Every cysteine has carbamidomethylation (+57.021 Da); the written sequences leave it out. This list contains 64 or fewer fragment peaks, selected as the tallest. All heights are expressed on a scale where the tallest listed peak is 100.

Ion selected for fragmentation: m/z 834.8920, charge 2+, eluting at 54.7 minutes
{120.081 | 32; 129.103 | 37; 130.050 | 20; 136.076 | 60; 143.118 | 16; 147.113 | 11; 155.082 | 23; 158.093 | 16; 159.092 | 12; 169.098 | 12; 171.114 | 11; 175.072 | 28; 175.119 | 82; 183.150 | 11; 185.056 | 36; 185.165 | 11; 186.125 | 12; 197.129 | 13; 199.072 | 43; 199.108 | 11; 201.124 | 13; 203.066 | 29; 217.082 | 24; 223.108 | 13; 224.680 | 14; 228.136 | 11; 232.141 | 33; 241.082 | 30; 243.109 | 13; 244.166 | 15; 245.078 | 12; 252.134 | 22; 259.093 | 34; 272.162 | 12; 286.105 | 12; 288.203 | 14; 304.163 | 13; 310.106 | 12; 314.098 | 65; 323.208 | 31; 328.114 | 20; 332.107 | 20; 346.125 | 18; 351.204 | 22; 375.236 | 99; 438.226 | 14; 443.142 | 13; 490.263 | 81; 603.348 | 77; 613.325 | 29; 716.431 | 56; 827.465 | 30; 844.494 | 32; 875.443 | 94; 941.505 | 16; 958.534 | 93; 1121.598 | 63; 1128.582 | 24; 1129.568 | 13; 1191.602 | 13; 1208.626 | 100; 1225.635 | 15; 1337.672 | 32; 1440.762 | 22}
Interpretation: DSEESYNQLLDSLR (very high)
Mods: none
Elemental formula: C69H109N19O29
Precursor mass error: +3.3 ppm
Intensity explained: 65%
Backbone bonds with an ion: 12 of 13
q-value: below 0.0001
Measured neutral mass: 1667.769 Da
Order taken from the database: D1-S2
What each peak is: imm. Y (136.076), y1-NH3 (158.093), a2 (175.072), y1 (175.119), b2-H2O (185.056), SE-H2O internal (199.072), SL internal (201.124), b2 (203.066), SE internal (217.082), EE-H2O internal (241.082), NQ internal (243.109), EE internal (259.093), y2 (288.203), b3-H2O (314.098), SEE-H2O internal (328.114), b3 (332.107), SEE internal (346.125), y3 (375.236), b4-H2O (443.142), y4 (490.263), y5 (603.348), y6 (716.431), y7-NH3 (827.465), y7 (844.494), y8-NH3 (941.505), y8 (958.534), y9 (1121.598), y10-NH3 (1191.602), y10 (1208.626), y11 (1337.672)

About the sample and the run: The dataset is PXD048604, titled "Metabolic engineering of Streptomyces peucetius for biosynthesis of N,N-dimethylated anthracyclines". The sample under study is from Streptomyces peucetius subsp. caesius. The digesting enzyme was trypsin. The measurements used Q Exactive HF as the mass spectrometer and HCD for fragmentation.